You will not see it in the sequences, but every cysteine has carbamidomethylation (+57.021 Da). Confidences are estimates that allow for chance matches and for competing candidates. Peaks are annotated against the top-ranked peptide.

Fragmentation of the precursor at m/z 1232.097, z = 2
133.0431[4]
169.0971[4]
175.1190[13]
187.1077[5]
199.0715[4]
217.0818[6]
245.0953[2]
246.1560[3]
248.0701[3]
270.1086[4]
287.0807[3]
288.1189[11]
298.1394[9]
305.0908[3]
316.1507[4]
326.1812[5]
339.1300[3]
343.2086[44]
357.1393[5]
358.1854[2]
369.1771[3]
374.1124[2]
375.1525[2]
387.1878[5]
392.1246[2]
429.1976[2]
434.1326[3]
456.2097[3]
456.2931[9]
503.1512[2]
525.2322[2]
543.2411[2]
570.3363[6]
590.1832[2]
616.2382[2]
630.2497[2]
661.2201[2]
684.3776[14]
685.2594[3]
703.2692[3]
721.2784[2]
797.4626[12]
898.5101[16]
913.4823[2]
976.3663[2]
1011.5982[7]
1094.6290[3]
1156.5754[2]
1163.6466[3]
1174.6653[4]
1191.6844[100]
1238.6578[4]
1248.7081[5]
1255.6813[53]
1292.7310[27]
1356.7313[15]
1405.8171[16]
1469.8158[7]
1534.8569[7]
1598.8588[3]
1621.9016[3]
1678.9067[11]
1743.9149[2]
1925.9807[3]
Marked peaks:
175.1190 y1 +R
246.1560 y2 +A
343.2086 y3 +P
456.2931 y4 +L
570.3363 y5 +N
684.3776 y6 +N
797.4626 y7 +L
898.5101 y8 +T
1011.5982 y9 +L
1255.6813 y11 +PM(+15.99)
1356.7313 y12 +T
1469.8158 y13 +L
1598.8588 y14 +E
187.1077 b2 +VS
316.1507 b3 +E
387.1878 b4 +A
721.2784 b7 +SSC
326.1812 y3-NH3
1094.6290 y10-CH4SO
1191.6844 y11-CH4SO
1238.6578 y11-NH3
1292.7310 y12-CH4SO
1405.8171 y13-CH4SO
1534.8569 y14-CH4SO
1621.9016 y15-CH4SO
1678.9067 y16-CH4SO
1925.9807 y18-CH4SO
169.0971 b2-H2O
298.1394 b3-H2O
369.1771 b4-H2O
456.2097 b5-H2O
543.2411 b6-H2O
703.2692 b7-H2O
976.3663 b10-H2O
199.0715 int. SE-H2O
217.0818 int. SE
245.0953 int. PM(+15.99)
248.0701 int. SC
270.1086 int. SEA-H2O
287.0807 int. SCG-H2O
288.1189 int. SEA
305.0908 int. SCG
375.1525 int. SEAS
392.1246 int. SSCG
434.1326 int. CGSE
133.0431 immonium C(cam)
Putative peptide: VSEASSCGSELTPM(+15.99)LTLNNLPAR - confident
Calculated mass: 2462.1781 Da | Share of listed intensity explained: 90% | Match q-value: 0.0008 | Neutral mass: 2462.179 Da

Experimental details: The study covers Spodoptera frugiperda and Trichoplusia ni. Sample conditions: strain: Sf21; material: cells; extract: tryptic peptides, high pH reversed-phase prefractionated; method: MaxQuant Andromeda peak list, HCD FTMS. Digestion: trypsin. These are deconvoluted peaks, so an ion of higher charge, the precursor included, can appear at its 1+ m/z.